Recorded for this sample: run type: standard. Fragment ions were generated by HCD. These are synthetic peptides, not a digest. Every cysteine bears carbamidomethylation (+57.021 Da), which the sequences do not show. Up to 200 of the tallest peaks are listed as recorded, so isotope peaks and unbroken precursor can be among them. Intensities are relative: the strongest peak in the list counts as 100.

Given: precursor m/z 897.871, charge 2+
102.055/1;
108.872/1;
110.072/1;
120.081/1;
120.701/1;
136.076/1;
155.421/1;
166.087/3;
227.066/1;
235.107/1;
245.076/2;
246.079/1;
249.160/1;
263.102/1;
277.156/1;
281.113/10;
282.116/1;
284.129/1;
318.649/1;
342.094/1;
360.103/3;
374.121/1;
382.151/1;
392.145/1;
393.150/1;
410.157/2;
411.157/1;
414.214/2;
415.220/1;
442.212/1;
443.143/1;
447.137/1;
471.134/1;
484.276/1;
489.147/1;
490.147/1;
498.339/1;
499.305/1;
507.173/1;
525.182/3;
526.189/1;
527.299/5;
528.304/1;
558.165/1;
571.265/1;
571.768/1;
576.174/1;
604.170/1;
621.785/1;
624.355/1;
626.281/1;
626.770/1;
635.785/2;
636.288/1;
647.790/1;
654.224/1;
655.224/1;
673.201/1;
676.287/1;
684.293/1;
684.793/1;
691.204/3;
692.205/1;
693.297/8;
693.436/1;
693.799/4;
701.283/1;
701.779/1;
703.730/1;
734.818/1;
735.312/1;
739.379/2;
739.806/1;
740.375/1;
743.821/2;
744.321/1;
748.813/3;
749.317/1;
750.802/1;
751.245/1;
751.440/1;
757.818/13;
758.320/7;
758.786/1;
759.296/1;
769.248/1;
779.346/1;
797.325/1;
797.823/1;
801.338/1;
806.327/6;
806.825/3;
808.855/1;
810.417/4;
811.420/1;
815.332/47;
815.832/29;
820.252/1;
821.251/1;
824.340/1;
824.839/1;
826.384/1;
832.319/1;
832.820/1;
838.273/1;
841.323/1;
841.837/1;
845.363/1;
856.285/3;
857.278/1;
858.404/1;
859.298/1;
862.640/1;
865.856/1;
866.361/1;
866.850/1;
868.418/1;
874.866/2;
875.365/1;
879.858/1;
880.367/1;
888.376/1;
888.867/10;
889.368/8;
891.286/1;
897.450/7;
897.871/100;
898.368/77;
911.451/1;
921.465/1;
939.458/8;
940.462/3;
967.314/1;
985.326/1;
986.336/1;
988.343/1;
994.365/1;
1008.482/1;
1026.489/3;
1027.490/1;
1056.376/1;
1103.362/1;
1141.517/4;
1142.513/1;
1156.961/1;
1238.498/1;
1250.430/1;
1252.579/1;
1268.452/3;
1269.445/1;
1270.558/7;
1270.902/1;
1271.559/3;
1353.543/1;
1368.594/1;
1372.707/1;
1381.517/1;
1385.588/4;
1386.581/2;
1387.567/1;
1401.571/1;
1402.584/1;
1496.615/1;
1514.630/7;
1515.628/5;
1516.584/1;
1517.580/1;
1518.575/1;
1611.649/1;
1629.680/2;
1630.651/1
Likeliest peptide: IYHLPDAESDEDEDF
Est. probability: 99%
Molecular formula: C78H107N17O32
Explained intensity: 90%
Backbone bonds with an ion: 14 of 14
Assignments:
immonium E: 102.055
immonium H: 110.072
immonium F: 120.081
immonium Y: 136.076
y1: 166.087
internal-DE-H2O: 227.066
internal-DE: 245.076
internal-DE isotope: 246.079
a2: 249.160
y2-H2O: 263.102
b2: 277.156
y2: 281.113
y2 isotope: 282.116
internal-DED-H2O: 342.094
internal-DED: 360.103
internal-EDE: 374.121
y3-H2O: 392.145
y3-H2O isotope: 393.150
y3: 410.157
y3 isotope: 411.157
b3: 414.214
b3 isotope: 415.220
internal-SDED: 447.137
internal-DEDE: 489.147
internal-DEDE isotope: 490.147
a4: 499.305
y4-H2O: 507.173
y4: 525.182
y4 isotope: 526.189
b4: 527.299
b4 isotope: 528.304
b10^2: 571.265
b10^2 isotope: 571.768
b5: 624.355
b11-H2O^2: 626.770
b11^2: 635.785
b11^2 isotope: 636.288
y5: 654.224
y5 isotope: 655.224
b12-H2O^2: 684.293
b12-H2O^2 isotope: 684.793
b12^2: 693.297
b12^2 isotope: 693.799
b6: 739.379
b13-H2O^2: 748.813
b13-H2O^2 isotope: 749.317
y6-H2O: 751.245
b13^2: 757.818
b13^2 isotope: 758.320
y6: 769.248
b14-H2O^2: 806.327
b14-H2O^2 isotope: 806.825
b7: 810.417
b7 isotope: 811.420
b14^2: 815.332
b14^2 isotope: 815.832
y14-H2O^2: 832.319
y14-H2O^2 isotope: 832.820
y7-H2O: 838.273
y14^2: 841.323
y7: 856.285
precursor-H2O^2: 888.867
precursor-H2O^2 isotope: 889.368
precursor^2: 897.871
precursor^2 isotope: 898.368
b8: 939.458
b8 isotope: 940.462
y8-H2O: 967.314
y8: 985.326
y8 isotope: 986.336
b9-H2O: 1008.482
b9: 1026.489
b9 isotope: 1027.490
y9: 1056.376
b10: 1141.517
b10 isotope: 1142.513
y11-H2O: 1250.430
y11: 1268.452
y11 isotope: 1269.445
b11: 1270.558
b11 isotope: 1271.559
y12: 1381.517
b12: 1385.588
b12 isotope: 1386.581
b13-H2O: 1496.615
b13: 1514.630
b13 isotope: 1515.628
y13: 1518.575
b14-H2O: 1611.649